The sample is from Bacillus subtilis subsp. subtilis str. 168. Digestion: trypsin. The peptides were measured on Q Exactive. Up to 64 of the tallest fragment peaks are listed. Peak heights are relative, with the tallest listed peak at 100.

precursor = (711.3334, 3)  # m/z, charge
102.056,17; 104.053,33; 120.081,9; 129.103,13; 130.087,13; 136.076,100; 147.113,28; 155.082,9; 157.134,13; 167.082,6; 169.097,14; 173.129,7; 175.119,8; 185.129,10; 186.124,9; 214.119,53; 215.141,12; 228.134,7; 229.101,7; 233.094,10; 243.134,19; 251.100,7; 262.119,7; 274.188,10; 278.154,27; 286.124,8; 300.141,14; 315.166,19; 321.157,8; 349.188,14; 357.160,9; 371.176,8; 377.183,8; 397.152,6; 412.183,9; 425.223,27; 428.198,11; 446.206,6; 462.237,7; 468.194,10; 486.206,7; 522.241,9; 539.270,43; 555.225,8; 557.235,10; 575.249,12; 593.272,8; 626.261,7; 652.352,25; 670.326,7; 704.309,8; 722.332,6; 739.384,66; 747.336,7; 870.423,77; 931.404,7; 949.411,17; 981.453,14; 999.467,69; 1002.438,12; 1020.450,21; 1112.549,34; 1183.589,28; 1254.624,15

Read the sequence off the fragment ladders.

In neutral form, the 3+ precursor at m/z 711.3334 has a mass of 2130.978 Da.

Here is the y series, read from the C-terminus and starting from water plus a proton (19.018):
y1 147.113: +128.095 = K
y2 278.154: +131.041 = M
y3 425.223: +147.069 = F
y4 539.270: +114.047 = N
y5 652.352: +113.082 = L/I
y6 739.384: +87.032 = S
y7 870.423: +131.039 = M
y8 999.467: +129.044 = E
y9 1112.549: +113.082 = L/I
y10 1183.589: +71.040 = A
y11 1254.624: +71.035 = A
Delta (MH+ - last y): 877.36 = a stretch that the mass alone does not identify

From the N-terminus, the b series, with one proton (1.007) as its origin:
b? 214.119: +213.112 = perhaps G + R, or N + V (order unknown)
b? 377.183: +163.064 = Y
b? 747.336: +370.153 = a stretch that the mass alone does not identify
b? 949.411: +202.075 = perhaps A + M, or C + V, or D + S (order unknown)
b? 1020.450: +71.039 = A

Joining the ladders at b 747.336 and y 1254.624: 131.03 = M

These steps get as far as [213.112 Da]Y[370.153 Da]MAALEMSLNFMK, leaving the gaps open. I and L are not distinguished.

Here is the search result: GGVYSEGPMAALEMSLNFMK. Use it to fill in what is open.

213.112: GGV, 213.111 by calculation
370.153: SEGP, 370.149 by calculation
Peptide mass: 2130.979 Da (calculated).

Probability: 99%
Labelled peaks: imm. E (102.056) | imm. M (104.053) | imm. F (120.081) | y1-H2O (129.103) | y1-NH3 (130.087) | imm. Y (136.076) | y1 (147.113) | int(GP) (155.082) | int(AL-CO) (157.134) | int(AL) (185.129) | a3 (186.124) | b3 (214.119) | int(LE-CO) (215.141) | int(LN) (228.134) | int(PM) (229.101) | int(LE) (243.134) | int(NF) (262.119) | y2 (278.154) | int(GPM) (286.124) | int(SLN) (315.166) | a4 (349.188) | int(GPMA) (357.160) | int(PMAA) (371.176) | b4 (377.183) | y3 (425.223) | b5-H2O (446.206) | int(SLNF) (462.237) | y4-NH3 (522.241) | y4 (539.270) | b6-H2O (575.249) | y5 (652.352) | y6 (739.384) | b8 (747.336) | y7 (870.423) | b10-H2O (931.404) | b10 (949.411) | y8-H2O (981.453) | y8 (999.467) | b11-H2O (1002.438) | b11 (1020.450) | y9 (1112.549) | y10 (1183.589) | y11 (1254.624)